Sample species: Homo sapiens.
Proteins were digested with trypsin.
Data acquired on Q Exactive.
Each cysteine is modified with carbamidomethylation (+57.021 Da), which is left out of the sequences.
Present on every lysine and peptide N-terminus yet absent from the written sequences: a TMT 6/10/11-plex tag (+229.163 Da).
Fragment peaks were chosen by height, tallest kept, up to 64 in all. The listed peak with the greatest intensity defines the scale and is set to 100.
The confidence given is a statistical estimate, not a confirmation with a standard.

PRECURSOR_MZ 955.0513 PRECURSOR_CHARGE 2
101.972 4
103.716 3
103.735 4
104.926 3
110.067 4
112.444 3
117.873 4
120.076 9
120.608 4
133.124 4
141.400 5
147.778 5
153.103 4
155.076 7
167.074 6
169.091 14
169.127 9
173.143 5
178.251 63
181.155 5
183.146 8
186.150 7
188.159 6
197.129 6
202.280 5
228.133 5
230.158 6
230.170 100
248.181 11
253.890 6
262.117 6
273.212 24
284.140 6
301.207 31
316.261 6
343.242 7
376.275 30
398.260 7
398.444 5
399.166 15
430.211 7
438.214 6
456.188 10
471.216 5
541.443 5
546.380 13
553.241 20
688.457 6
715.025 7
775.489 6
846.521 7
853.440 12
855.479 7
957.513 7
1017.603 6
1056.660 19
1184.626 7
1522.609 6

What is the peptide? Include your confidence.
APGPWDPLASAAGLK, 99%

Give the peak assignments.
230.170,cleaved tag
273.212,a1
301.207,b1
376.275,y1
398.260,b2
399.166,internal PWD
438.214,internal PGPW
456.188,internal GPWD
546.380,y3
553.241,internal PGPWD
688.457,y5
775.489,y6
846.521,y7
853.440,b6
1056.660,y9

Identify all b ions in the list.
b1, b2 and b6.

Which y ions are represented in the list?
y1, y3, y5, y6, y7 and y9.

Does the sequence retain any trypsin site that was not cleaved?
Missed cleavages: none.